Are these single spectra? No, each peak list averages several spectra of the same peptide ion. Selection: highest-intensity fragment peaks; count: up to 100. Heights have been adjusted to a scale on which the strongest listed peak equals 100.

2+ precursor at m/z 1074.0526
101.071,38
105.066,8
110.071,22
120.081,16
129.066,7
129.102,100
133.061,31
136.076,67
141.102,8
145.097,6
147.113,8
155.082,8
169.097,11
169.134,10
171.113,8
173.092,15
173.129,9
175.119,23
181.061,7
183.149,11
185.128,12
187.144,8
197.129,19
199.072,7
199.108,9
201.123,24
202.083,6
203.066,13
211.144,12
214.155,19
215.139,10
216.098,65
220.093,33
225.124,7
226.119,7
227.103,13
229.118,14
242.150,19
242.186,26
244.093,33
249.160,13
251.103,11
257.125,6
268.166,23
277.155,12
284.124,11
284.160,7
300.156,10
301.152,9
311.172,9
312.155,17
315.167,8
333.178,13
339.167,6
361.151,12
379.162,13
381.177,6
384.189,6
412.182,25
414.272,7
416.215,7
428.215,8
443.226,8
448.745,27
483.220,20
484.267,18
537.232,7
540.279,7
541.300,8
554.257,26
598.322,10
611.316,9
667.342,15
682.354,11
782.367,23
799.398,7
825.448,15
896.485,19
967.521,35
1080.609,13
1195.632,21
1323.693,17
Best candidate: ATLKPEGQAALDQLYSQLSN
Confidence: 99%
Molecular formula: C93H151N25O33
Intensity explained: 42%
From protein: Outer membrane protein A (ompA, P0A910)
Location: 228-247
Order not shown by the fragments: A1-T2, L3-K4, P5-Q8, L14-Q17
Fragment annotation:
101.071 imm. Q
133.061 y1
136.076 imm. Y
145.097 a2
155.082 b2-18
173.092 b2
202.083 y2-18
203.066 y2-17
220.093 y2
257.125 int(GQA)
268.166 b3-18
284.124 int(PEG)
300.156 int(ALD)
315.167 y3-18
333.178 y3
361.151 int(YSQ-18)
379.162 int(YSQ)
412.182 int(PEGQ)
414.272 b4
416.215 int(SQLS)
428.215 int(ALDQ)
443.226 y4-18
483.220 int(PEGQA)
484.267 b10(2+)
554.257 int(PEGQAA)
598.322 b12(2+)
825.448 b8
896.485 b9
967.521 b10
1080.609 b11
1195.632 b12
1323.693 b13

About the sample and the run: Material from Escherichia coli was analysed. Acquired with HCD fragmentation.